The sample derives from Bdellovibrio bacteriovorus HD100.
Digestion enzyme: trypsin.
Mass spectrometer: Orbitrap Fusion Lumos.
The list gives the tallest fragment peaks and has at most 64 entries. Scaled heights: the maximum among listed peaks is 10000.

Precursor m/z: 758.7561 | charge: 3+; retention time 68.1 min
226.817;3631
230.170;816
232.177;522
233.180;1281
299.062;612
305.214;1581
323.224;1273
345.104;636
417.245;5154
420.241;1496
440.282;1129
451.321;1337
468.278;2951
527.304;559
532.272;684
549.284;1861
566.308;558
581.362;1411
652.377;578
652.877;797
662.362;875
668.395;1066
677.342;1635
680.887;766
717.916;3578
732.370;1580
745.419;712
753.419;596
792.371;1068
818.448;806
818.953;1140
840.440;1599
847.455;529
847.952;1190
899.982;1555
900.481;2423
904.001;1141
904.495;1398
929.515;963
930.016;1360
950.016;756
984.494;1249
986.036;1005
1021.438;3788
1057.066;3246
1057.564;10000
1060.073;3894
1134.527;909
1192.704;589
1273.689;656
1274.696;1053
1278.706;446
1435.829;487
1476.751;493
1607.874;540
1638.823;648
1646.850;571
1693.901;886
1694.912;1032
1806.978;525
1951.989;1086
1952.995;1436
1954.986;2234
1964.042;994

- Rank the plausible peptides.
  (+304.21)-YLSGDSGVNIK(+304.21)DLER 99%

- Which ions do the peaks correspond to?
  417.25 y3, 532.27 y4, 717.92 y10^2, 1693.90 y13, 847.46 y13^2, 1806.98 y14, 904.00 y14^2, 468.28 b1, 581.36 b2, 668.40 b3, 840.44 b5, 984.49 b7, 929.52 b12^2, 440.28 a1, 305.21 whole tag, 930.02 b12^2 13C, 1694.91 y13 13C

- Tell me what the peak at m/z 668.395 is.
  The peak at m/z 668.395 is b3: the first 3 residues (YLS), charge 1+.

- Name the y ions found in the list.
  y3, y4, y10, y13 and y14.

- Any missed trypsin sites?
  1: after K11.